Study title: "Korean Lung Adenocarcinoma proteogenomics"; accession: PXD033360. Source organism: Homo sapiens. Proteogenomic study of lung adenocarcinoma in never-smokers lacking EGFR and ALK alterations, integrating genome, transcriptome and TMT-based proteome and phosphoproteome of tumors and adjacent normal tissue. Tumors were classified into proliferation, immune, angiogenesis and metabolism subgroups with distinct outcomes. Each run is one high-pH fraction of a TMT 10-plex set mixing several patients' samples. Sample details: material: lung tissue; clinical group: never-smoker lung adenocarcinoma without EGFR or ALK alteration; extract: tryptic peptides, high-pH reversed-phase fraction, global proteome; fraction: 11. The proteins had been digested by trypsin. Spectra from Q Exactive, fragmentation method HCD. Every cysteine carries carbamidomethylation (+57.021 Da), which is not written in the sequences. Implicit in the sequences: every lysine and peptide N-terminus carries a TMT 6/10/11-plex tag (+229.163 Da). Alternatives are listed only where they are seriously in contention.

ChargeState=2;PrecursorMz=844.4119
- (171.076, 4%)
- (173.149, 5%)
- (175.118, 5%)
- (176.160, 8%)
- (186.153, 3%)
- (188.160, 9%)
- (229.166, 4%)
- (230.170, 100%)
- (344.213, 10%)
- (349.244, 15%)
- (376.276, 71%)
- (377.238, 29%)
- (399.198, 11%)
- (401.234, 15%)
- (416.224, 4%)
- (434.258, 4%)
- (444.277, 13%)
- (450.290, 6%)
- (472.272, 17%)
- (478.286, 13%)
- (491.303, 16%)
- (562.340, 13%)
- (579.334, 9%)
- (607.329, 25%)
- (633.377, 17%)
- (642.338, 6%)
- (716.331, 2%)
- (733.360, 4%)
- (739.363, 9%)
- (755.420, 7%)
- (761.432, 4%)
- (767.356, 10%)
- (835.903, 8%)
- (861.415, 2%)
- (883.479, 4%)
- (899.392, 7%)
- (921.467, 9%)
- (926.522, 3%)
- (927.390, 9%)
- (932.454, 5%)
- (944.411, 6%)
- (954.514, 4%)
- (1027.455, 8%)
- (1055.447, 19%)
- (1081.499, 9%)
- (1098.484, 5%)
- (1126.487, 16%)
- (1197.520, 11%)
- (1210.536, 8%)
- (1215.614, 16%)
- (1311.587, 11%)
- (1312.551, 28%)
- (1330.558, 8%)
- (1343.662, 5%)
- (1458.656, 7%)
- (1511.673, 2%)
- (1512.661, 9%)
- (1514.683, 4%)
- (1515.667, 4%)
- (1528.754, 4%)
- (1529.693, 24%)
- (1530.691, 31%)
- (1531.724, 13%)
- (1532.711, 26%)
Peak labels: y1 at 376.276 | y2 at 491.303 | y3 at 562.340 | y4 at 633.377 | y5 at 761.432 | y6 at 921.467 | y7 at 1081.499 | y8 at 1210.536 | y9 at 1311.587 | b1 at 377.238 | b2 at 478.286 | b3 at 607.329 | b4 at 767.356 | b5 at 927.390 | b6 at 1055.447 | b7 at 1126.487 | b8 at 1197.520 | b9 at 1312.551 | a1 at 349.244 | a2 at 450.290 | a3 at 579.334 | a4 at 739.363 | a5 at 899.392 | a6 at 1027.455 | a7 at 1098.484 | p-NH3 2+ at 835.903 | intact tag at 230.170
Top hit: FTECCQAADK
Probability: 99%
Formula: C65[13C]8H116N16[15N]2O23S2 | Calculated monoisotopic mass: 1686.8111 Da | Share of listed intensity explained: 61% | Bond coverage: 9 of 9 | Organism: Homo sapiens | Precursor neutral mass: 1686.809 Da | Peptide ends: one end was not made by the enzyme | Order not fixed by the main ion series: none